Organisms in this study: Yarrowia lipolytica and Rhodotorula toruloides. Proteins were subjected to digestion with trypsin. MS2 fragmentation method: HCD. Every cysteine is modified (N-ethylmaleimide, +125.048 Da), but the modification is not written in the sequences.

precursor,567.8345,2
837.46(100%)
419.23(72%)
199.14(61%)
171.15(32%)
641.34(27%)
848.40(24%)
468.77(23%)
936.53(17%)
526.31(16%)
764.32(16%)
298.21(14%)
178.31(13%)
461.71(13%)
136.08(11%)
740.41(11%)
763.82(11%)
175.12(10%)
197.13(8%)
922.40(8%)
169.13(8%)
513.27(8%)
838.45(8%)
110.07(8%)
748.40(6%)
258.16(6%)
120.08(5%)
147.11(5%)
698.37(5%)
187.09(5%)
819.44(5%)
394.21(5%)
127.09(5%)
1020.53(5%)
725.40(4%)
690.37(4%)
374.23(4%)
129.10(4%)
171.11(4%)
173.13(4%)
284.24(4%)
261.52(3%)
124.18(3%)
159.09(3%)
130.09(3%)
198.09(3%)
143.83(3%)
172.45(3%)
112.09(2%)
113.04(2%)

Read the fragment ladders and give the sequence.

Precursor m/z = 567.8345, charge = 2+, neutral mass = 1133.654 Da.

y ladder as read from the C-terminus, with water plus a proton (19.018) as the base:
y1 175.12: +156.10 = R
y(n) 526.31: +351.19 = residues not identified by this step
y(n) 641.34: +115.03 = D
y(n) 740.41: +99.07 = V
y(n) 837.46: +97.05 = P
y(n) 936.53: +99.07 = V
Between the last y ion and the whole peptide (MH+): 198.13 = tentatively V + V

b ions, from the N-terminus, starting at a proton (1.007):
b2 199.14: +198.13 = tentatively V + V
b3 298.21: +99.07 = V

Partial sequence: [gap 198.13]VPVD[gap 351.19]R.

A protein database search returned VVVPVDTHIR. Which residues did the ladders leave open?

- VV: calculated 198.137, observed 198.13
- THI: calculated 351.191, observed 351.19
Whole peptide: calculated 1133.656 Da, measured 1133.654.

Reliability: 99%
Interpreted peaks:
* 837.46 = y7
* 419.23 = y7++
* 199.14 = b2
* 171.15 = a2
* 641.34 = y5
* 468.77 = y8++
* 936.53 = y8
* 526.31 = y4
* 298.21 = b3
* 740.41 = y6
* 175.12 = y1
* 197.13 = internal VP
* 169.13 = internal VP-CO
* 110.07 = Imm-H
* 112.09 = Imm-R-NH3